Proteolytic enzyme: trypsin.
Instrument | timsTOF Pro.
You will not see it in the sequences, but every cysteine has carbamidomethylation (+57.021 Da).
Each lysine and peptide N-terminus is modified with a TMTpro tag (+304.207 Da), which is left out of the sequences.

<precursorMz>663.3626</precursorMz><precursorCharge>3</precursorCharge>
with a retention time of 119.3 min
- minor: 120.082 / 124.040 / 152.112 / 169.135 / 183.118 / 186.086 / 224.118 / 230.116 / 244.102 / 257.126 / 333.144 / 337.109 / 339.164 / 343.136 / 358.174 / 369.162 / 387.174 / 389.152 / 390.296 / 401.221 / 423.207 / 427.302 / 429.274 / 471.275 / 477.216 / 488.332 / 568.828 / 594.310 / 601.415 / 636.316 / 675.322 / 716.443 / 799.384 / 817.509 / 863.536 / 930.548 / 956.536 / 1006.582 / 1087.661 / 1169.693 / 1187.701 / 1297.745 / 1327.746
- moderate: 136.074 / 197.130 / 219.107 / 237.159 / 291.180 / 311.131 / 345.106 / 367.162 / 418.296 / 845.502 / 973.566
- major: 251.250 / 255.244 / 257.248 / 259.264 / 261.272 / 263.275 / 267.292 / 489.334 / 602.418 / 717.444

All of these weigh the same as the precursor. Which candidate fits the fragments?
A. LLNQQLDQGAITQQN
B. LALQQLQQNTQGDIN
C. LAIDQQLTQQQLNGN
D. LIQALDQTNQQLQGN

C, peptide LAIDQQLTQQQLNGN. Matched b and y ion counts: 1 for A, 3 for B, 7 for C and 2 for D.

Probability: 99%
Ion assignments:
358.174	internal TQQ
418.296	b1
489.334	b2
602.418	b3
717.444	b4
817.509	a5
845.502	b5
956.536	b6-NH3
973.566	b6
1187.701	b8
1297.745	b9-H2O